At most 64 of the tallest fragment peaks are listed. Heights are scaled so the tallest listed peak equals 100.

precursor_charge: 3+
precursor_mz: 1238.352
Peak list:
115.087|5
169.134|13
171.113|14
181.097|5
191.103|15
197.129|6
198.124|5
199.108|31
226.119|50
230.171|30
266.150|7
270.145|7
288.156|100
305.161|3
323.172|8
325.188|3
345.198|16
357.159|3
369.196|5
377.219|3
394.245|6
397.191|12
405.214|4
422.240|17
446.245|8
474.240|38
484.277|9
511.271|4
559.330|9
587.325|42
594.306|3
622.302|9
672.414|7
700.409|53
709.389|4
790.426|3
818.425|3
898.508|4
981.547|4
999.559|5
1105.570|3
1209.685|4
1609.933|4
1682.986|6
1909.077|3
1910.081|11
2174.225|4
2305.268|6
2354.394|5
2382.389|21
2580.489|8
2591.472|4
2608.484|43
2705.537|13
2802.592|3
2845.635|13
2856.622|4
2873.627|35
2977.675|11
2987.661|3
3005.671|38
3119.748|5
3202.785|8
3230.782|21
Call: (tmt)-DEILPTTPISEQK(tmt)GGK(tmt)PEPPAMPQPVPTA
Match probability: 0.99
Other possibilities: none in contention
Calculated mass: 3712.0366 Da | Bonds covered: 16 of 28 | Protein: Small ribosomal subunit protein uS3 (RPS3, P23396) | Measured neutral mass: 3712.034 Da | Order not fixed by the main ion series: P5-T6, P8-I9, S10-K16, P17-E18, P23-Q24, P25-V26, T28-A29
Fragment annotation:
* 169.134 = internal PV-CO
* 171.113 = internal PT-CO
* 181.097 = internal PT-H2O
* 191.103 = y(2)
* 197.129 = internal PV
* 198.124 = internal PQ-CO
* 199.108 = internal PT
* 226.119 = internal PQ
* 230.171 = whole tag
* 266.150 = internal PPA
* 270.145 = y(3)-H2O
* 288.156 = y(3)
* 323.172 = internal PQP
* 325.188 = internal QPV
* 345.198 = b(1)
* 357.159 = internal MPQ
* 397.191 = internal PPAM
* 422.240 = internal PQPV
* 446.245 = a(2)
* 474.240 = b(2)
* 484.277 = y(5)
* 559.330 = a(3)
* 587.325 = b(3)
* 622.302 = internal PPAMPQ
* 672.414 = a(4)
* 700.409 = b(4)
* 709.389 = y(7)
* 898.508 = b(6)
* 981.547 = b(7)-H2O
* 999.559 = b(7)
* 1105.570 = y(11)
* 1209.685 = b(9)
* 2354.394 = a(16)
* 2382.389 = b(16)
* 2580.489 = a(18)
* 2591.472 = b(18)-NH3
* 2608.484 = b(18)
* 2705.537 = b(19)
* 2802.592 = b(20)
* 2845.635 = a(21)
* 2856.622 = b(21)-NH3
* 2873.627 = b(21)
* 2987.661 = b(22)-NH3

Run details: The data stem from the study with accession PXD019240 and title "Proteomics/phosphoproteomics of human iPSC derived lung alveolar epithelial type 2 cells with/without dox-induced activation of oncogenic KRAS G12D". This sample is of Homo sapiens origin. Experimental condition: strain: iPSC line with NKX2-1 GFP and SFTPC tdTomato reporters; material: iPSC-derived alveolar epithelial type 2 cells; genotype: doxycycline-inducible KRAS G12D in AAVS1; extract: whole proteome; tmt mix: doxycycline vs vehicle. Proteolytic enzyme: trypsin. The mass spectrometer used for acquisition was Q Exactive HF-X. These are deconvoluted peaks, so an ion of higher charge, the precursor included, can appear at its 1+ m/z.